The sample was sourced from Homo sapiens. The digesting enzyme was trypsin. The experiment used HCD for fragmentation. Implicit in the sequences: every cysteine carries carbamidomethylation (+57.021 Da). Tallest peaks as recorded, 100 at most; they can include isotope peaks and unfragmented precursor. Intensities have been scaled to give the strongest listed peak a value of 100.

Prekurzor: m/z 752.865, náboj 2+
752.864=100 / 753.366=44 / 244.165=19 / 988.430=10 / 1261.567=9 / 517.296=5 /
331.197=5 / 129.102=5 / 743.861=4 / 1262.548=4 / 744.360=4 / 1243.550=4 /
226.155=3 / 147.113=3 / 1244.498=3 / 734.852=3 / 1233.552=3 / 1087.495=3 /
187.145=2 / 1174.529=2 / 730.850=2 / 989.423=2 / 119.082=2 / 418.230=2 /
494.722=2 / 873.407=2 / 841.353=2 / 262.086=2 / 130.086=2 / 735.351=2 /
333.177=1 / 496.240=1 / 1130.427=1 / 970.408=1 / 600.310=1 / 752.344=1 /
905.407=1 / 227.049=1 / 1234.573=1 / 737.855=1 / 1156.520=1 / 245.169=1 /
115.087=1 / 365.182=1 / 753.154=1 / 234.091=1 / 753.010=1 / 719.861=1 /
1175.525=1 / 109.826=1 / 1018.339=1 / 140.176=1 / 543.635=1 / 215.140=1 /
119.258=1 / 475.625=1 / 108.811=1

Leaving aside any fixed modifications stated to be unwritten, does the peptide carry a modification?
Nope.

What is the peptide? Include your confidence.
TINRDSGEDVSSPK
Confidence: 0.99
Alternatives: none

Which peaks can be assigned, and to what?
y1-H2O	129.102
y1-NH3	130.086
y1	147.113
a2	187.145
b2	215.140
y2-H2O	226.155
y2	244.165
y2 isotope	245.169
y3	331.197
y4	418.230
b9++	494.722
y5	517.296
b5	600.310
p-H2O++	743.861
p-H2O++ isotope	744.360
p++	752.864
p++ isotope	753.366
b8	873.407
y9	905.407
b9-H2O	970.408
b9	988.430
b10	1087.495
b11-H2O	1156.520
b11	1174.529
b11 isotope	1175.525
b12-H2O	1243.550
b12	1261.567

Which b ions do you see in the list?
b2, b5, b8, b9, b10, b11 and b12.

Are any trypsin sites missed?
The number of missed sites is 1: after R4.